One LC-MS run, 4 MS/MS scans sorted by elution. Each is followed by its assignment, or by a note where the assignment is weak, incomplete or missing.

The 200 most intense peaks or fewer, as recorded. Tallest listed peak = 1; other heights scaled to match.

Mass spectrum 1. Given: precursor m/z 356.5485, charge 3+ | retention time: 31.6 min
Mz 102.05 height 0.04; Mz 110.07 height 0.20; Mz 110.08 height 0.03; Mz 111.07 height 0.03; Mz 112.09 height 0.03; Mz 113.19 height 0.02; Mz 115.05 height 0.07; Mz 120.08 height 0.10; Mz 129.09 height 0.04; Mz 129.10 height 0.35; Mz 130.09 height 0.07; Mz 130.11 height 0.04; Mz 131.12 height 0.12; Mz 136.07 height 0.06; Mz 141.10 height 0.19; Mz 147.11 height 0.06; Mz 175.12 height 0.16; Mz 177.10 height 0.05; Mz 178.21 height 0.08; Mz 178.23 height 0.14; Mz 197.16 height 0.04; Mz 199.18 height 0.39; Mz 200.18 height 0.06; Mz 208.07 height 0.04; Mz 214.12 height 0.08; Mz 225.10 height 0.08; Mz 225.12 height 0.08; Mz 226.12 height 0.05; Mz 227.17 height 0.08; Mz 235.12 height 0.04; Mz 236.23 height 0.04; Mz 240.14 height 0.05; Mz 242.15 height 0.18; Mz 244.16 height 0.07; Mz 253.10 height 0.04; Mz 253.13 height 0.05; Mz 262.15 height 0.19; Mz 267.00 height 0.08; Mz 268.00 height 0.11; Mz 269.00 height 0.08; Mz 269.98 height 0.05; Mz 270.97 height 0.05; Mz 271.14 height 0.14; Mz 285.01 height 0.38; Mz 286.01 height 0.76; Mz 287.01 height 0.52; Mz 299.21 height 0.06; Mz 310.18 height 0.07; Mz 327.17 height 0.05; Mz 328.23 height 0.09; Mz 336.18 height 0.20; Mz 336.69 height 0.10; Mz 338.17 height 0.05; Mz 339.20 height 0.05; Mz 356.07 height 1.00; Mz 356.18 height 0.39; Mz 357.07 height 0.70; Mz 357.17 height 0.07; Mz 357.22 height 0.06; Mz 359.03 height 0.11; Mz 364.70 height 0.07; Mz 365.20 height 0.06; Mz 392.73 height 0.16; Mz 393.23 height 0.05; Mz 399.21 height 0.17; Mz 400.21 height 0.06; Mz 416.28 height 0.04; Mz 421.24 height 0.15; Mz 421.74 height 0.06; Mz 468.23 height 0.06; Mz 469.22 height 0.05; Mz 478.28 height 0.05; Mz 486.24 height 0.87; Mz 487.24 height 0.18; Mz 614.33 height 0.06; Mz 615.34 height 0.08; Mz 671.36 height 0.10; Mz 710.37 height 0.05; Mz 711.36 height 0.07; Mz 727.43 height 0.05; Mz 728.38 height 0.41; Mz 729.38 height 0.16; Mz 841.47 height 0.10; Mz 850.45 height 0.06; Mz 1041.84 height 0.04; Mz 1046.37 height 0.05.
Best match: LLLK[GG]SHSR (prob. 0.95)
Elemental formula: C46H82N16O13
Error: -1.0 ppm
Intensity explained: 30%
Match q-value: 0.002
Protein's organism: Homo sapiens
Fragment assignments: 175.12 -> y1, 262.15 -> y2, 399.21 -> y3, 486.24 -> y4, 728.38 -> y5, 364.70 -> y5^2, 841.47 -> y6, 421.24 -> y6^2, 227.17 -> b2, 468.23 -> y4-18, 710.37 -> y5-18, 711.36 -> y5-17, 199.18 -> a2, 110.07 -> immonium H, 112.09 -> immonium R-17, 111.07 -> immonium H 13C, 200.18 -> a2 13C, 365.20 -> y5^2 13C, 400.21 -> y3 13C, 421.74 -> y6^2 13C, 487.24 -> y4 13C, 729.38 -> y5 13C

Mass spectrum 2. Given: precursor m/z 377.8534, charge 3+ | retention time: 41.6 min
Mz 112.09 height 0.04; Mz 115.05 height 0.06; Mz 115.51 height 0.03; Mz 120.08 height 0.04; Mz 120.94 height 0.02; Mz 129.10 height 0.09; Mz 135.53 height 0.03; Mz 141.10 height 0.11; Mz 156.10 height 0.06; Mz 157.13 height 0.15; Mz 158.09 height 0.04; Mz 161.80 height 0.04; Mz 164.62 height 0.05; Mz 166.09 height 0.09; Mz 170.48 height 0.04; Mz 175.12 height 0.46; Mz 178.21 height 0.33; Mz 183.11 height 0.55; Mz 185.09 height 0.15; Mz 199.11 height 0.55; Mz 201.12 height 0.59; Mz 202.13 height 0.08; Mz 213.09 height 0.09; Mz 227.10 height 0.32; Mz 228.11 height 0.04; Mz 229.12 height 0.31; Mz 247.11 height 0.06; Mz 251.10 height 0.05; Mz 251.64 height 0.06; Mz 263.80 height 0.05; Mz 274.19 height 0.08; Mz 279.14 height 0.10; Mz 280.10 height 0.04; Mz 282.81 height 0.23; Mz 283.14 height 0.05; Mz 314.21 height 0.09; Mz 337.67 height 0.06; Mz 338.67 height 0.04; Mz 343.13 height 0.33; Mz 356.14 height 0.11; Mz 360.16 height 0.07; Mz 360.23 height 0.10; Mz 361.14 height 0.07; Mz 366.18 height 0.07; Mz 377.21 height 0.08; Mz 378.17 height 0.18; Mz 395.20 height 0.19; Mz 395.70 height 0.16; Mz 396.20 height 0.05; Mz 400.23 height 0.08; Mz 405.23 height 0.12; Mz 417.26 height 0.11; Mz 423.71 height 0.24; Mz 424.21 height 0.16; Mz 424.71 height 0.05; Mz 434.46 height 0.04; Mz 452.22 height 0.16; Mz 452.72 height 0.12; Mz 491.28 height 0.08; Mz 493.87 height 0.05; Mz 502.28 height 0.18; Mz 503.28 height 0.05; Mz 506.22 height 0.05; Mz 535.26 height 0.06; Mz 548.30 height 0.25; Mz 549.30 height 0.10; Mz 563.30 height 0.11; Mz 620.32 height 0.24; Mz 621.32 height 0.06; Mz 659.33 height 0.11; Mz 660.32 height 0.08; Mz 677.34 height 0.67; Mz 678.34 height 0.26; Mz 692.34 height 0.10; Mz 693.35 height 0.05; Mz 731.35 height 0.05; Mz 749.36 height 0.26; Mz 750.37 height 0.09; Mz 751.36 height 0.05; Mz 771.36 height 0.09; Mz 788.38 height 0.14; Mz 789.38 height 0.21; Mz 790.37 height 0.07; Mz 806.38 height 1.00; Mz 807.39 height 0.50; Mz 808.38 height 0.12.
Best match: LDPEEMK[GG]R (prob. 0.98)
Elemental formula: C46H78N14O17S
Error: -0.6 ppm
Intensity explained: 40%
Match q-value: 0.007
Protein's organism: Homo sapiens
Fragment assignments: 175.12 -> y1, 417.26 -> y2, 548.30 -> y3, 677.34 -> y4, 806.38 -> y5, 452.22 -> y6^2, 229.12 -> b2, 158.09 -> y1-17, 400.23 -> y2-17, 659.33 -> y4-18, 788.38 -> y5-18, 201.12 -> a2, 356.14 -> internal PEE, 112.09 -> immonium R-17, 202.13 -> a2 13C, 452.72 -> y6^2 13C, 549.30 -> y3 13C, 678.34 -> y4 13C, 807.39 -> y5 13C

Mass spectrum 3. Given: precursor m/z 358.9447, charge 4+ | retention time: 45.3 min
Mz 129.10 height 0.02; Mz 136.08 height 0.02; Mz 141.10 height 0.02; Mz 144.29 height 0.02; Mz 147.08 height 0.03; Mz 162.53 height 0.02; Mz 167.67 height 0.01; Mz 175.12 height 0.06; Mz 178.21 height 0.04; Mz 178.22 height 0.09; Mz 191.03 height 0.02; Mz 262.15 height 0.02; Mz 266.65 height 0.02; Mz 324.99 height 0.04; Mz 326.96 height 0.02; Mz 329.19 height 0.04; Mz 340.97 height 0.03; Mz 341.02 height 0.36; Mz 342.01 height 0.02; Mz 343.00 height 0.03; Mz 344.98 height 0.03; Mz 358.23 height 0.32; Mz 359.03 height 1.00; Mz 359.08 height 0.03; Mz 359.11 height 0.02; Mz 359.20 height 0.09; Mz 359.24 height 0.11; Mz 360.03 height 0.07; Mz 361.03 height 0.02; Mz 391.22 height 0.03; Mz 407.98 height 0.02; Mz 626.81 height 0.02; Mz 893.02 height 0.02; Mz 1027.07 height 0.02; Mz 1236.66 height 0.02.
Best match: unidentified

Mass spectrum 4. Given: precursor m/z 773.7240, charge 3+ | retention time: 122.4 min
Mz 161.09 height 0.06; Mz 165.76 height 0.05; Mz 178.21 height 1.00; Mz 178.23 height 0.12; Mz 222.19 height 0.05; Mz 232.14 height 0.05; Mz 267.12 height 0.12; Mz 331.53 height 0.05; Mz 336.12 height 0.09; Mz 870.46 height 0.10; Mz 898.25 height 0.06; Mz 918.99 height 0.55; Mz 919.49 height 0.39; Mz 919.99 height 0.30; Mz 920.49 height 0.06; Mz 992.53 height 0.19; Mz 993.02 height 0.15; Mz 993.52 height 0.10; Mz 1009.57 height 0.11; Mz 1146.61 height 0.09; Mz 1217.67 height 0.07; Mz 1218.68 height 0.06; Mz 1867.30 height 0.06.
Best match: TSM[Oxidation]FPFFDIAHYLVSVMAVK (prob. 0.90)
Elemental formula: C110H163N23O28S2
Error: +1.0 ppm
Intensity explained: 58%
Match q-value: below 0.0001
Protein's organism: Homo sapiens
Fragment assignments: 1009.57 -> y9, 1217.67 -> y11, 870.46 -> y15^2, 918.99 -> y16^2, 992.53 -> y17^2, 336.12 -> b3, 161.09 -> a2, 919.49 -> y16^2 13C, 919.99 -> y16^2 13C2, 920.49 -> y16^2 13C3, 993.02 -> y17^2 13C, 993.52 -> y17^2 13C2, 1218.68 -> y11 13C

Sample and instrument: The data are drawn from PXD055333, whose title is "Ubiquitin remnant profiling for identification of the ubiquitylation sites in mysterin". Sample organism: Homo sapiens. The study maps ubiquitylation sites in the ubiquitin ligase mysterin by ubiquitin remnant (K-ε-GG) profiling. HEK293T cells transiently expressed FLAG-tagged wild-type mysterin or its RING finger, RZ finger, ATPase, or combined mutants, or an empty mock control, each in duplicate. Digestion enzyme: trypsin. Fragmentation: HCD; instrument: Orbitrap Fusion Lumos.